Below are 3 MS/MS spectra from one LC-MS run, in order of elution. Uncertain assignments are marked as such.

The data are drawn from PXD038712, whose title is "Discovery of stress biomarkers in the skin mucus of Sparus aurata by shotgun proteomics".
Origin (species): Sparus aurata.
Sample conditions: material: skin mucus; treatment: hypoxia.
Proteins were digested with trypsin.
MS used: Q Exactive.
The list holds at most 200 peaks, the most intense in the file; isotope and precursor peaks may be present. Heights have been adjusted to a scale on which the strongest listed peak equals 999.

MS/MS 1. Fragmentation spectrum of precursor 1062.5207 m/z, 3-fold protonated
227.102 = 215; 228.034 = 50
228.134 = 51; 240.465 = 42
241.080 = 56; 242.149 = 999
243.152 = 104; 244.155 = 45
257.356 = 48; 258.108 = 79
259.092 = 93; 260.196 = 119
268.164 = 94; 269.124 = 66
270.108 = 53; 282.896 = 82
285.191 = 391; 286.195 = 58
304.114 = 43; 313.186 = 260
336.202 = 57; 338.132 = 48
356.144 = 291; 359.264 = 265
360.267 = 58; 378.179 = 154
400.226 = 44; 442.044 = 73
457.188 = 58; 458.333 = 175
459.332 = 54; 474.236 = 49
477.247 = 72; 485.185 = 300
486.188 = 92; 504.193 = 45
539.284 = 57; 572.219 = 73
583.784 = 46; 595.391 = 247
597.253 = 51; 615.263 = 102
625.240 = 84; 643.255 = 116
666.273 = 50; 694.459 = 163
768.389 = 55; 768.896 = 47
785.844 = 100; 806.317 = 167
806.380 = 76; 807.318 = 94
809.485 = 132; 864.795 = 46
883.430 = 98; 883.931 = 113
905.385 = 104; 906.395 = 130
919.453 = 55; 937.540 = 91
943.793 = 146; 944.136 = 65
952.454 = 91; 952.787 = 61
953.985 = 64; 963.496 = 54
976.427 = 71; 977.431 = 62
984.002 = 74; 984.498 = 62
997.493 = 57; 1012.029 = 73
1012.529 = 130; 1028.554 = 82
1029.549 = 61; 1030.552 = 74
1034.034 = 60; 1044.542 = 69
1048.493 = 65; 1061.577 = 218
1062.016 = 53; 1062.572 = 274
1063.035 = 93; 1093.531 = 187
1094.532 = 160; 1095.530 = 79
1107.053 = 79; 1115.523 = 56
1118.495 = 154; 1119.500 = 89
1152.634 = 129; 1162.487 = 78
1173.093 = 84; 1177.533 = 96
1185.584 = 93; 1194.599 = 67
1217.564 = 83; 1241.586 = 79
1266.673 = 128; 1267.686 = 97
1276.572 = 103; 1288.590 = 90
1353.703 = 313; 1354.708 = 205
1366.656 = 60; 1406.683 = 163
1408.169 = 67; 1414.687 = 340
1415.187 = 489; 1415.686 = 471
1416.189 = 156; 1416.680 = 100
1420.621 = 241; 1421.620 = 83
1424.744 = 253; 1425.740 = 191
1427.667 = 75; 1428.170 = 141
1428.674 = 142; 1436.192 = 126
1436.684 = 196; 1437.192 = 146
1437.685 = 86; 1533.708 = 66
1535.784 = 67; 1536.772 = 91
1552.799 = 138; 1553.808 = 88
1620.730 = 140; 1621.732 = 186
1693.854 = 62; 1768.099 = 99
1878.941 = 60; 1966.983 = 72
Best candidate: no peptide assigned

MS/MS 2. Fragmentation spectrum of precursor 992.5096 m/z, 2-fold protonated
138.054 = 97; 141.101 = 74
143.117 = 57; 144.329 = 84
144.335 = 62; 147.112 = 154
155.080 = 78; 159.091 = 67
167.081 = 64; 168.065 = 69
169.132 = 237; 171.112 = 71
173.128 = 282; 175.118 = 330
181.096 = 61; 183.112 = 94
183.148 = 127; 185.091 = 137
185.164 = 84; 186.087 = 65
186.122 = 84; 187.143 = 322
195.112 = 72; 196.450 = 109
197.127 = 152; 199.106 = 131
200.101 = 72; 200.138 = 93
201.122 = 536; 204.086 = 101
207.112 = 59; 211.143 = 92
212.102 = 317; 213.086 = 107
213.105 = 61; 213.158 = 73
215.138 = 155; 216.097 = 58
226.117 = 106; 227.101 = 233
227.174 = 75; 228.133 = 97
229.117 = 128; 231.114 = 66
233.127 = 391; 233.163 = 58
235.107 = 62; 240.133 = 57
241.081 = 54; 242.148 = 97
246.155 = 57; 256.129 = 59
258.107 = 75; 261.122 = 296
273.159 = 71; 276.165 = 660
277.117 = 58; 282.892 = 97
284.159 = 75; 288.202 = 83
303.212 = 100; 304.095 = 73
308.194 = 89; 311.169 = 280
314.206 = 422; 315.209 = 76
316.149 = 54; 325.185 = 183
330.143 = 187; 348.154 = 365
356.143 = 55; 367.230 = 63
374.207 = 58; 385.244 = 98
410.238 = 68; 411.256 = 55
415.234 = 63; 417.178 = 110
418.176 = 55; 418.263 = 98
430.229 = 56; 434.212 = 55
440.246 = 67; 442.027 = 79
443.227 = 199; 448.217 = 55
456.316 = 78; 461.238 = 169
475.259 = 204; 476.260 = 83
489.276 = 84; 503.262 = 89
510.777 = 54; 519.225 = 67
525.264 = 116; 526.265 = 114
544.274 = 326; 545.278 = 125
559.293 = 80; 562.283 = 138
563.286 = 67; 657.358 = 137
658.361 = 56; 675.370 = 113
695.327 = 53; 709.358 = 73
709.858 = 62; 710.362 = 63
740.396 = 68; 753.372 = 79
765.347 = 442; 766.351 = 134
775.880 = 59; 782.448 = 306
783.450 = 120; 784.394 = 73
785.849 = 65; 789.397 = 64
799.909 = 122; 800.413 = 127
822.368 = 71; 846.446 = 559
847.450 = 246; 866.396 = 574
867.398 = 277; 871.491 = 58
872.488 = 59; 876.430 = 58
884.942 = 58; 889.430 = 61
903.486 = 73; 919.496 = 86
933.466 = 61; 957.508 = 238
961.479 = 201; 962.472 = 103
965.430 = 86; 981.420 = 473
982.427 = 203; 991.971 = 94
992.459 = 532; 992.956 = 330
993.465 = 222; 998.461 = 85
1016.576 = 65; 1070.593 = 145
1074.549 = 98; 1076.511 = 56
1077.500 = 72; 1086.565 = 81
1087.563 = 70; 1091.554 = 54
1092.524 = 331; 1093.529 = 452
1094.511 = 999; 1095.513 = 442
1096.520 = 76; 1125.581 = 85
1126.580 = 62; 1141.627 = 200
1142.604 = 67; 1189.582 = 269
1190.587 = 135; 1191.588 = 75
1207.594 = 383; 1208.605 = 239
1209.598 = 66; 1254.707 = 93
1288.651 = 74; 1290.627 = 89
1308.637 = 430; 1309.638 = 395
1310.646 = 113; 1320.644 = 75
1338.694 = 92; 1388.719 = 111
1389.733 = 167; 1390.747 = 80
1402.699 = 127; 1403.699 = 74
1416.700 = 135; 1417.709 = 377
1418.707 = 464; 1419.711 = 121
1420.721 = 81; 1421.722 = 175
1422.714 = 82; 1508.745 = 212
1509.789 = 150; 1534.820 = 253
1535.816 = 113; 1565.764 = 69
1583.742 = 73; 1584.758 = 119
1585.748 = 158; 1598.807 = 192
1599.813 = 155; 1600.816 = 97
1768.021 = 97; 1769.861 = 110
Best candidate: no confident match

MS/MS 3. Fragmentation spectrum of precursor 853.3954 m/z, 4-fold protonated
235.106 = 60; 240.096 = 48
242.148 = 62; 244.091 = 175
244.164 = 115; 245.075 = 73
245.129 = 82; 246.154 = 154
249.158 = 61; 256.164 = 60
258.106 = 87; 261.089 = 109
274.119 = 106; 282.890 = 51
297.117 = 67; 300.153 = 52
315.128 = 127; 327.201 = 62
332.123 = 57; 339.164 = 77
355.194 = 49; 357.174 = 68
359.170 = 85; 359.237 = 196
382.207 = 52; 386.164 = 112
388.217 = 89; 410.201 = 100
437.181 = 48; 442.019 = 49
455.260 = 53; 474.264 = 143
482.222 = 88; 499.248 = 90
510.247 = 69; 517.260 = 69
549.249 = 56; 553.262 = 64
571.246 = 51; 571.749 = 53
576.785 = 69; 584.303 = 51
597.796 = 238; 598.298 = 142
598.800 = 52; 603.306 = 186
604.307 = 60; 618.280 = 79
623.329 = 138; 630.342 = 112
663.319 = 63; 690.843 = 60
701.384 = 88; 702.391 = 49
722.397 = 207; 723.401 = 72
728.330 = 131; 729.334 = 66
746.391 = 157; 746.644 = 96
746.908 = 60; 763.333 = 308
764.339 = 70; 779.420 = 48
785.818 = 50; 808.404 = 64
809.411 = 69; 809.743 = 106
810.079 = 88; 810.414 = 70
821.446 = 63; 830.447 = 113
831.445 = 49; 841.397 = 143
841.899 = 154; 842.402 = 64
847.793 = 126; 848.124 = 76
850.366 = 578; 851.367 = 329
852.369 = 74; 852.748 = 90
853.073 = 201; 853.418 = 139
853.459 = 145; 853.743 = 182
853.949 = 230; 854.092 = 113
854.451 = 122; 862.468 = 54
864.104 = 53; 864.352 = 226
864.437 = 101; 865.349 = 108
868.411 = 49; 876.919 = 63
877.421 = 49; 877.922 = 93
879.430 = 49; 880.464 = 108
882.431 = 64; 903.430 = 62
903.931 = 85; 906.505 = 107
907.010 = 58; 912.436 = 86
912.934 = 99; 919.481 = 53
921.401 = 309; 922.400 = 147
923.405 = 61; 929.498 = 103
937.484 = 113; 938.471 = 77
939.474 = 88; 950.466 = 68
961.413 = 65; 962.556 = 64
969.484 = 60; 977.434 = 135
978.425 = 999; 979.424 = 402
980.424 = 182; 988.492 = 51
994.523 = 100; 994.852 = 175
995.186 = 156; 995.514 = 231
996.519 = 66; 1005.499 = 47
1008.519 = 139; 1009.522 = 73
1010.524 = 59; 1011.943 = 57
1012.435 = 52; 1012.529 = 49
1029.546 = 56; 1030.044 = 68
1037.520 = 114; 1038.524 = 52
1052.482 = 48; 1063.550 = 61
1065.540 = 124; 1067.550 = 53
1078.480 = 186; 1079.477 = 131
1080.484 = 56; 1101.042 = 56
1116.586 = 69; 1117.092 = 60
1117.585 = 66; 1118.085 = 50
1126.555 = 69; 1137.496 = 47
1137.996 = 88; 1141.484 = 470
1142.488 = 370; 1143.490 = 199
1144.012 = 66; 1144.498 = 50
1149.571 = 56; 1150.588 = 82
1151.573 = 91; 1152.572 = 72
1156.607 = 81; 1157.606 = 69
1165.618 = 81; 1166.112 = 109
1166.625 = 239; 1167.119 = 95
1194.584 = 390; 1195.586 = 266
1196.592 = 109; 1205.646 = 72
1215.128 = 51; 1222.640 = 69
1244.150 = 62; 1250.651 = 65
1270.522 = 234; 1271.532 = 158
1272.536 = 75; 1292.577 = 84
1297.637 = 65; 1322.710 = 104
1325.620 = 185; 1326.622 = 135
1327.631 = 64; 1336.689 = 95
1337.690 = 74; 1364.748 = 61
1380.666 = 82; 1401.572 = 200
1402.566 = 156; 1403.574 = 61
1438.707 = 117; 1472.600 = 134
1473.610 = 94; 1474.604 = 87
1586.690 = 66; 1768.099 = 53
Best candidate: unidentified